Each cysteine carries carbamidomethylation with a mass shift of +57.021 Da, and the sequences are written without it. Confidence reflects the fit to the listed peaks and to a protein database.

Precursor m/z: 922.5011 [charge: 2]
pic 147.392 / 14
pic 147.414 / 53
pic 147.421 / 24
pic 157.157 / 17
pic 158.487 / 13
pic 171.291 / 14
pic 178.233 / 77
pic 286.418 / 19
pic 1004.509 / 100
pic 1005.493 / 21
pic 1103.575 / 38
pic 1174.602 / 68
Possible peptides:
#1 ALLQMLAVGADALATTER | 60%
Assignments:
1004.509 y10
1103.575 y11
1174.602 y12

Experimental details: Organisms in this study: Spodoptera frugiperda and Trichoplusia ni. The sample: strain: High Five; material: cells; extract: tryptic peptides, high pH reversed-phase prefractionated; method: MaxQuant Andromeda peak list, HCD FTMS. The enzyme used for digestion was trypsin. The software merged each recognised isotope cluster into one peak at charge 1.